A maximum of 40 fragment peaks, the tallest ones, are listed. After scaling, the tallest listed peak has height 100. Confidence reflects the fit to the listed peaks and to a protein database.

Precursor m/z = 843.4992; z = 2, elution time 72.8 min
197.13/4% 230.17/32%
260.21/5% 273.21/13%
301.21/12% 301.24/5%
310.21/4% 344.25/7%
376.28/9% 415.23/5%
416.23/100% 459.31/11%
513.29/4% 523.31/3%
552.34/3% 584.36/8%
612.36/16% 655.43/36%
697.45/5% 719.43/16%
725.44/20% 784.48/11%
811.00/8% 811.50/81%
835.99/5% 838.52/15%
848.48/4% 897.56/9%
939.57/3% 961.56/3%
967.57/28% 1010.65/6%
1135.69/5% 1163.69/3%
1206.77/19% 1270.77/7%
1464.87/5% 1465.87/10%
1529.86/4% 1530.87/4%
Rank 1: [TMT6plex]-ADPVLLEPVM[Oxidation]K[TMT6plex] (99%)
Modified residues: a TMT 6/10/11-plex tag on the N-terminus, oxidation on M10 and a TMT 6/10/11-plex tag on K11; Chemical formula: C71[13C]8H134N14[15N]2O21S; Intensity explained: 90%; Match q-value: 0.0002; Organism: Synechococcus elongatus; Order not shown by the fragments: P8-V9
Peak labels:
int. PV 197.13
tag ion 230.17
a(1) 273.21
b(1) 301.21
int. PVL 310.21
y(1) 376.28
b(2) 416.23
y(2)-CH4SO 459.31
b(3) 513.29
y(2) 523.31
int. PVLLE 552.34
a(4) 584.36
b(4) 612.36
y(4)-CH4SO 655.43
a(5) 697.45
y(4) 719.43
b(5) 725.44
y(5)-CH4SO 784.48
parent-CH4SO++ 811.50
b(6) 838.52
y(5) 848.48
y(6)-CH4SO 897.56
a(7) 939.57
y(6) 961.56
b(7) 967.57
y(7)-CH4SO 1010.65
a(9) 1135.69
b(9) 1163.69
y(9)-CH4SO 1206.77
y(9) 1270.77

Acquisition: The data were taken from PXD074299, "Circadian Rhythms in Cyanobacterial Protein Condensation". The sample was taken from Synechococcus elongatus PCC 7942 = FACHB-805. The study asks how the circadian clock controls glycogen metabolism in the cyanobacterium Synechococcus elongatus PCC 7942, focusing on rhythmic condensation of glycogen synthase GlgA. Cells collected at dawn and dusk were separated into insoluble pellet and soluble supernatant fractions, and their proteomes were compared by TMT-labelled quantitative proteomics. Recorded for this sample: strain: PCC 7942; time: dusk; extract: insoluble pellet fraction. The protein sample was treated with trypsin for digestion. Instrument = Orbitrap Fusion Lumos; fragmentation = HCD.